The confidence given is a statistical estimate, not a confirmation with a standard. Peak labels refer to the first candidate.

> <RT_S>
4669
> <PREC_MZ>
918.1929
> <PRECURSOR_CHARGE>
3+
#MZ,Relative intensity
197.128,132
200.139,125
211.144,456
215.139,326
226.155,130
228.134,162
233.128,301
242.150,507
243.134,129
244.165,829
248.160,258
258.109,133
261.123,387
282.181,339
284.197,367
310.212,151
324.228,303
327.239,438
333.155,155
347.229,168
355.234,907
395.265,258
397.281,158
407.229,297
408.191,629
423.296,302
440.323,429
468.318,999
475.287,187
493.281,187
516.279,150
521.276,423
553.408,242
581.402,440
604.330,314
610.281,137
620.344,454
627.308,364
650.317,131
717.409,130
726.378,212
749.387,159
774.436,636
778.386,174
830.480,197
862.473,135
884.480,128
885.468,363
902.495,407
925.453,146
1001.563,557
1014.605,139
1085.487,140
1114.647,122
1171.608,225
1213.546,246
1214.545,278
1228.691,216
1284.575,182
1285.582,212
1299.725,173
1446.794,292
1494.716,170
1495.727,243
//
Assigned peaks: y2 at 248.160; y3 at 347.229; y4 at 475.287; y5 at 604.330; y6 at 717.409; y7 at 774.436; y8 at 902.495; y9 at 1001.563; y10 at 1114.647; y11 at 1228.691; y12 at 1299.725; y13 at 1446.794; b3 at 242.150; b4 at 355.234; b5 at 468.318; b6 at 581.402; y8-18 at 884.480; y8-17 at 885.468; a4 at 327.239; a5 at 440.323; a6 at 553.408; IGI internal at 284.197; LLP internal at 324.228; FAN internal at 333.155; IGIL internal at 397.281; PSLSNQ internal at 627.308
Putative IDs:
1) AIGILLPSLSNQVFANLVQGIEQVTK (0.99)
Modifications: none
Cleavages seen: 16 of 25
From protein: HTH-type transcriptional regulator GntR (Gluconate utilization system Gnt-I transcriptional repressor) (gntR, B6ERT8)
Species: Aliivibrio salmonicida
Order not fixed by the main ion series: A1-G3, P7-V13, T25-K26
Likely interfering peptide: EIPYFIVPILAPIAGAC[+57.0215]FGGWAYPK [z=3] - b2 at 243.134; y2 at 244.165; y3 at 407.229; b5 at 650.317; y7 at 778.386; b7 at 862.473; y8 at 925.453; y9 at 1085.487; y11 at 1213.546; y12 at 1284.575; y14 at 1494.716

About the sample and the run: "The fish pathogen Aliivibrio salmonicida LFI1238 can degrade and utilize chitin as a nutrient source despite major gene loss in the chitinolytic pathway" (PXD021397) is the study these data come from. Species of origin: Aliivibrio salmonicida LFI1238. Sample details: strain: LFI1238; medium: minimal medium with 1% beta-chitin as sole carbon source; time: mid-exponential phase. Proteins were digested with trypsin. Instrument = Q Exactive; fragmentation = HCD.